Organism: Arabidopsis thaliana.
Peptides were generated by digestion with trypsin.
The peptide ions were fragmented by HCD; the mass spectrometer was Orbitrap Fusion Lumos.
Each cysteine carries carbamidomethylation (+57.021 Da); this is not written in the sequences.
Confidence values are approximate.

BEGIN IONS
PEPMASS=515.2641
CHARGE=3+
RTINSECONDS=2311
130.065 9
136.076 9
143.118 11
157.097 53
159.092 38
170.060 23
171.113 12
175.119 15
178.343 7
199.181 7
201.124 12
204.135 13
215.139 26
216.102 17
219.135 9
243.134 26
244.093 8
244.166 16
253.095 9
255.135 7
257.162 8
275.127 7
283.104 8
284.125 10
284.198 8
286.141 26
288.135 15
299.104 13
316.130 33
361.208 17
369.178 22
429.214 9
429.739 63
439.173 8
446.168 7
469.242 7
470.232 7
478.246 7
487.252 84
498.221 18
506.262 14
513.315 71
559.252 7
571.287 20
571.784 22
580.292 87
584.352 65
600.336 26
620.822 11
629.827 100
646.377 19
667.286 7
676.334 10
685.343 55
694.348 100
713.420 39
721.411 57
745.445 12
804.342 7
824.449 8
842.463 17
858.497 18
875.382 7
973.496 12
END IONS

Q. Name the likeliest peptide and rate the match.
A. (carb)-IEVWDHHAPQLR
Certainty: 90%

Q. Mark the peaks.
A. b1 157.097 | immonium W 159.092 | y1 175.119 | int. DH 253.095 | y4^2 257.162 | int. HH 275.127 | b2 286.141 | y6^2 361.208 | y7^2 429.739 | int. WDH 439.173 | y8-H2O^2 478.246 | y8^2 487.252 | y4 513.315 | b4 571.287 | y9-NH3^2 571.784 | y9^2 580.292 | y5 584.352 | y10-H2O^2 620.822 | y10^2 629.827 | b11-H2O^2 676.334 | b11^2 685.343 | y11^2 694.348 | y6 721.411 | y8 973.496

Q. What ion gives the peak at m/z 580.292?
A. The ion observed at m/z 580.292 is y9^2. It represents the last 9 residues (WDHHAPQLR), charge 2+.

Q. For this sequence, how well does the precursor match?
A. m/z calculated: 515.2637. Resulting error: +0.8 ppm.